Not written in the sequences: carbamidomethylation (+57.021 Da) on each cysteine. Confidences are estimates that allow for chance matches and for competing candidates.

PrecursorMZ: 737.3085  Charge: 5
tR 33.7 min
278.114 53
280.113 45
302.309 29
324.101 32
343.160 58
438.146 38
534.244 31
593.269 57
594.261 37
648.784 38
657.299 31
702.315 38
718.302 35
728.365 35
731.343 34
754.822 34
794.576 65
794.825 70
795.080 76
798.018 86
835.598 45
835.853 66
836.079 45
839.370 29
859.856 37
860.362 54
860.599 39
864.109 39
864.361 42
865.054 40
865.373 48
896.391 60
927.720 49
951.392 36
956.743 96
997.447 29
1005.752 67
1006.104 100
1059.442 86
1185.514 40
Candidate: DLNYCFSGM[+15.9949]SDHRYGDGGSSFQSTTGHCVHMR, probability 90%
Elemental formula: C151H220N48O53S4
Monoisotopic mass: 3681.4878 Da
Mass error: +5.0 ppm
Bond coverage: 8 of 31
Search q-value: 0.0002
Measured neutral mass: 3681.506 Da
Interpreted peaks:
- 702.315: y5
- 839.370: y6
- 896.391: y7
- 997.447: y8
- 1185.514: y10
- 593.269: y10++
- 657.299: y11++
- 860.362: y23+++
- 343.160: b3
- 648.784: y11-NH3++
- 438.146: int(NYC)

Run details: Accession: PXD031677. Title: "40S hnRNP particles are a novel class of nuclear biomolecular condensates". Source species: Homo sapiens. Digestion protease: trypsin.